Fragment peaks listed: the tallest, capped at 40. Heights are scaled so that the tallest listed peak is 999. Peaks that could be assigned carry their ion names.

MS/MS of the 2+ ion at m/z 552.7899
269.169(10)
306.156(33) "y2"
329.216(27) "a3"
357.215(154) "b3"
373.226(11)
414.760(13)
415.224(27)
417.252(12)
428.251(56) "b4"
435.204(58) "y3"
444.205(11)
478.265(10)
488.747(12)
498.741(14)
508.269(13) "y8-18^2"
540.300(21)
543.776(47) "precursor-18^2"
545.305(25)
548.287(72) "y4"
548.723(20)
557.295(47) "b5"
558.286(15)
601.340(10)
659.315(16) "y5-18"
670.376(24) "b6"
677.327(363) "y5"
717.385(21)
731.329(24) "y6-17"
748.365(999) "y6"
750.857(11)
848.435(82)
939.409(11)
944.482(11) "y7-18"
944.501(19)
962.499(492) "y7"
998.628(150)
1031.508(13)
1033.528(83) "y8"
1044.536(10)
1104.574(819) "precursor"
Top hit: AAK[hydroxyisobutyryl]AELEMR - 0.90
PTMs: hydroxyisobutyrylation on K3 | Molecular formula: C46H81N13O16S | Calculated mass: 1103.5645 Da | Error: +0.7 ppm | Intensity explained: 86% | Bond coverage: 7 of 8 | Source protein: Nuclear mitotic apparatus protein 1 (Numa1, E9Q7G0) | Residues: 1012-1020 | Species: Mus musculus | Measured neutral mass: 1103.565 Da | Residues whose order the peaks leave open: M8-R9

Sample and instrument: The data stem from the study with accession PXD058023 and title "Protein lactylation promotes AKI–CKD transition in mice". The specimen is from Mus musculus. Recorded for this sample: material: kidney. Digestion was done with trypsin. The measurements were made on timsTOF Pro. Peaks come from MaxQuant's processed lists, in which most multiply charged fragments are given as 1+.